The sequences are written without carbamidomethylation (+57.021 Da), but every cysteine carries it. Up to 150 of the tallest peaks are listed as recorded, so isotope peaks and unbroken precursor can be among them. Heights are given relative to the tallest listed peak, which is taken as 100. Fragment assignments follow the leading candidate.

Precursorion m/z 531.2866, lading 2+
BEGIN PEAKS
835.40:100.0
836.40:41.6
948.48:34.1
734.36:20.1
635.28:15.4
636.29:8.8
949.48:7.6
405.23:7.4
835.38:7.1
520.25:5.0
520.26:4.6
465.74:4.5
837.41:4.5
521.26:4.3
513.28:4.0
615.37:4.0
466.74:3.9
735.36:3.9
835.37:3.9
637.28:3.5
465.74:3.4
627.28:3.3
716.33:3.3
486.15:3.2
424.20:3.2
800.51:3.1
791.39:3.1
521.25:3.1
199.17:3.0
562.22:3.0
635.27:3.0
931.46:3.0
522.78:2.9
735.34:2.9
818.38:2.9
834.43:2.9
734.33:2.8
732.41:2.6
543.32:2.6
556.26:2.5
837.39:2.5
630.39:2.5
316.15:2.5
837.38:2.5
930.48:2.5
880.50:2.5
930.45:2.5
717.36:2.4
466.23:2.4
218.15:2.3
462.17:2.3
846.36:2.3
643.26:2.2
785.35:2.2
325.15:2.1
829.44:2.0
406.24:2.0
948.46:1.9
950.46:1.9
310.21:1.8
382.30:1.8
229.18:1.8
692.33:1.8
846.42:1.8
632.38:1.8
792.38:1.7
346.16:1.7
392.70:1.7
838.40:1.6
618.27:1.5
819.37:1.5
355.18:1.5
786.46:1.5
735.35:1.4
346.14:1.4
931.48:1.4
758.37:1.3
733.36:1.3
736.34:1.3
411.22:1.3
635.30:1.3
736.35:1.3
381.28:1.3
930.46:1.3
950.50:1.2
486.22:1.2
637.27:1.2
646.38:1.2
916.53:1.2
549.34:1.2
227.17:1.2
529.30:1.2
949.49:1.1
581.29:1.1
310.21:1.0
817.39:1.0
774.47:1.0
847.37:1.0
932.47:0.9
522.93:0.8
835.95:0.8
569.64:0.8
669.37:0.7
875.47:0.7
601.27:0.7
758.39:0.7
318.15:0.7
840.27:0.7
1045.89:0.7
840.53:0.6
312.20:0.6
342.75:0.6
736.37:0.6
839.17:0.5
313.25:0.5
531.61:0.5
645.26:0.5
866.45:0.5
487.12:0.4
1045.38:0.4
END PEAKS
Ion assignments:
ion	m/z
y7	835.40
y7 isotope	836.40
y8	948.48
y6	734.36
y5	635.28
y5 isotope	636.29
y3	405.23
y4	520.26
y7 2nd isotope	837.41
y6 isotope	735.36
y5 2nd isotope	637.28
y8-H2O^2+	465.74
y6-H2O	716.33
y8-NH3	931.46
y7-NH3	818.38
TVD internal	316.15
y8-H2O	930.48
b3-H2O	310.21
DMV internal	346.14
y8-H2O isotope	931.48
y8 2nd isotope	950.50
y8 isotope	949.49
y7-H2O	817.39
y8-NH3 isotope	932.47
y5^2+	318.15
y6 2nd isotope	736.37
Candidates, best first:
- ILTVDDMVR, probability 99%
Modifications: none
Chemical formula: C45H80N12O15S
Precursor mass error: -0.0 ppm
Bond coverage: 6 of 8
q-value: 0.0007
Source protein: DNA-directed RNA polymerase subunit Rpo7 (rpo7, A0ABY6HND3)
Protein positions: 125-133
Taxon: Candidatus Lokiarchaeum
Observed mass: 1060.559 Da
Order taken from the database: M7-R9

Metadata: The sample under study is from Candidatus Lokiarchaeum ossiferum. The sample: material: formaldehyde-crosslinked cell lysate; treatment: anti-Lokiactin antibody pull-down; extract: immunoprecipitation, on-bead digest. The protease used was trypsin. What were the spectra measured on? timsTOF HT.